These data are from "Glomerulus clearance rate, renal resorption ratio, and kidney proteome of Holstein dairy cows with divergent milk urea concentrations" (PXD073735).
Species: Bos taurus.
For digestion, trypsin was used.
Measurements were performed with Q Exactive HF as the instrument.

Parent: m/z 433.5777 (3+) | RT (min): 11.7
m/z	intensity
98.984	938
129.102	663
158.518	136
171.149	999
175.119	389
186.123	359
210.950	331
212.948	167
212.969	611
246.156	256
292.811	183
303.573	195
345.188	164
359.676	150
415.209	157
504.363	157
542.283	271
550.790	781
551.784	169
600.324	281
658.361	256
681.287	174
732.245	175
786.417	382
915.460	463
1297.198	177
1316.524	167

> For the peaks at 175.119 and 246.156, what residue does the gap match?
A difference of 71.037 is observed; it matches alanine (A), residue mass 71.037.

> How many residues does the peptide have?
Peptide length = 12 residues.

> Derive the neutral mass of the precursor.
That works out to 1297.711 Da: (m/z − 1.00728) × 3.

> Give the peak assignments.
mz,ion
171.149,a2
550.790,y10^2+
915.460,y8
175.119,y1
786.417,y7
186.123,int(GK)
600.324,y11^2+
542.283,y10-NH3^2+
246.156,y2
658.361,y6

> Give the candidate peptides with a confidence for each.
* VVGKEQGQNLAR, confident

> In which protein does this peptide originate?
Ras-related protein Rap-1A (RAP1A, P62833), residues 125 to 136; number of other genes with the same peptide: 3.

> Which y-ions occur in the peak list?
y1, y2, y6, y7, y8, y10 and y11.